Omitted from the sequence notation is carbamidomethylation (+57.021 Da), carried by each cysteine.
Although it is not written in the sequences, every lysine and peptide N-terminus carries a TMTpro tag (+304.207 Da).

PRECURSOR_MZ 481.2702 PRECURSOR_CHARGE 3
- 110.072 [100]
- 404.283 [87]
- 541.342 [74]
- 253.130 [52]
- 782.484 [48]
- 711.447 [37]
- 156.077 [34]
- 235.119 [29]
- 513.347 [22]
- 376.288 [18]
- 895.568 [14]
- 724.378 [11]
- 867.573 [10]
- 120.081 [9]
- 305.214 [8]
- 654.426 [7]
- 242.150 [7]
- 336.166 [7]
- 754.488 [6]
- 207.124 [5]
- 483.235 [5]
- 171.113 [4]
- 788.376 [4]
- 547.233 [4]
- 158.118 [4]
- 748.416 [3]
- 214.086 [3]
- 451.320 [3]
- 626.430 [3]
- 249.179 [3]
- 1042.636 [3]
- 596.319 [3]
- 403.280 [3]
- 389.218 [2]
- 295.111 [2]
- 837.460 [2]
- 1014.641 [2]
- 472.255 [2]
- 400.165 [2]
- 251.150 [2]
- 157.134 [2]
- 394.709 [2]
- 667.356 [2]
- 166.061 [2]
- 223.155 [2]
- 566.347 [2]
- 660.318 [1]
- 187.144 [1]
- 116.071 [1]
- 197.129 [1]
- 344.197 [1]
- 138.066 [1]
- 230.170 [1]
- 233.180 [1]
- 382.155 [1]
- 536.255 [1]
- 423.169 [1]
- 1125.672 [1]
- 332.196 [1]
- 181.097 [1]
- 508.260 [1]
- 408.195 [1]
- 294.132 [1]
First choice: VHLGAIFM[+15.9949]PH
How sure: 99%
PTMs: oxidation on M8 | Chemical formula: C61[13C]7H105N15[15N]2O15S | Calculated monoisotopic mass: 1440.7872 Da | Mass error: +1.1 ppm | Intensity explained: 93% | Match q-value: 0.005 | Source protein: Xaa-Pro dipeptidase (PEPD, A0A9F2W7T5) | Termini: one end was not made by the enzyme
Matched peaks: y1 156.077, y2 253.130, y3 400.165, y4 547.233, y5 660.318, y7 788.376, b1 404.283, b2 541.342, b3 654.426, b4 711.447, b5 782.484, b6 895.568, b7 1042.636, y1-H2O 138.066, y2-H2O 235.119, y3-CH4SO 336.166, y3-H2O 382.155, y4-CH4SO 483.235, y5-CH4SO 596.319, y6-CH4SO 667.356, y7-CH4SO 724.378, y8-CH4SO 837.460, b8-CH4SO 1125.672, a1 376.288, a2 513.347, a3 626.430, a5 754.488, a6 867.573, a7 1014.641, internal-LG 171.113, internal-HL-CO 223.155, internal-LGA 242.150, internal-HL 251.150, internal-FM[+15.9949] 295.111, internal-AIF 332.196, internal-GAIF 389.218, internal-IFM[+15.9949] 408.195, immonium H 110.072, immonium F 120.081, intact tag 305.214

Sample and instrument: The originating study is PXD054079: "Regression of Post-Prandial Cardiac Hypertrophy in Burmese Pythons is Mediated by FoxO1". Organism of origin: Python bivittatus. Peptides were generated by digestion with trypsin. The instrument used was Q Exactive HF-X. These are deconvoluted peaks, so an ion of higher charge, the precursor included, can appear at its 1+ m/z.